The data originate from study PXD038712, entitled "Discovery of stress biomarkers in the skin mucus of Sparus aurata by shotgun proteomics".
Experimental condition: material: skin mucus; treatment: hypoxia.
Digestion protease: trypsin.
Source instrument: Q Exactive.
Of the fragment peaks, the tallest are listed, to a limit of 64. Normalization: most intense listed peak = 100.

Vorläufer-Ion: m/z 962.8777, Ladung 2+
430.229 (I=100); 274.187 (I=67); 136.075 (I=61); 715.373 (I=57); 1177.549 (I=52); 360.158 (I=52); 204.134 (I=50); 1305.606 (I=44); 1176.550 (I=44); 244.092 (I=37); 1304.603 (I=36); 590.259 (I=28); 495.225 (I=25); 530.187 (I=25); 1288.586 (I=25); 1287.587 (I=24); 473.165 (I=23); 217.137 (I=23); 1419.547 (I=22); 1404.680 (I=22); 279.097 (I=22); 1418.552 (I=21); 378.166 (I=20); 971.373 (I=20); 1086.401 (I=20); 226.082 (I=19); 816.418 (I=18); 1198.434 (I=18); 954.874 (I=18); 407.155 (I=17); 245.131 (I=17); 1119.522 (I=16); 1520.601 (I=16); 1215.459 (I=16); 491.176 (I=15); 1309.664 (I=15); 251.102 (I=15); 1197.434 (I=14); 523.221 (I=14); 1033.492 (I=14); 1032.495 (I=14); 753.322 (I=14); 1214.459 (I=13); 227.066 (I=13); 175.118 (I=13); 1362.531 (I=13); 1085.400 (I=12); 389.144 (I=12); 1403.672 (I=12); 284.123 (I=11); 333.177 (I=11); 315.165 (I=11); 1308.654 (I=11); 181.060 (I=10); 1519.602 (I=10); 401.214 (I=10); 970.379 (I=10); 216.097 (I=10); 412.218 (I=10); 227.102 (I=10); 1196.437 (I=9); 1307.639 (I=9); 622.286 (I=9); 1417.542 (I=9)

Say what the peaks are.
| m/z | ion |
|---|---|
| 204.134 | y_2 +GK |
| 333.177 | y_3 +E |
| 430.229 | y_4 +P |
| 590.259 | y_5 +C(+57.02) |
| 753.322 | y_6 +Y |
| 970.379 | y_8 +GC(+57.02) |
| 1085.400 | y_9 +D |
| 1417.542 | y_12 +GFQ |
| 244.092 | b_2 +QD |
| 407.155 | b_3 +Y |
| 315.165 | y_3-H2O |
| 412.218 | y_4-H2O |
| 1196.437 | y_10-NH3 |
| 226.082 | b_2-H2O |
| 227.066 | b_2-NH3 |
| 389.144 | b_3-H2O |
| 491.176 | b_4-NH3 |
| 216.097 | a_2 |
| 284.123 | PEG internal |
| 136.075 | imm. Y |
| 1197.434 | y_10-NH3 M+1 |
| 1198.434 | y_10-NH3 M+2 |

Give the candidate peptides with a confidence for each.
QDYTGFQDGC(+57.02)YC(+57.02)PEGK (99%)

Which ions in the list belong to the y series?
y2, y3, y4, y5, y6, y8, y9 and y12.

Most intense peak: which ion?
The peak at m/z 430.229 comes from y_4, that is, the last 4 residues (PEGK), charge 1+.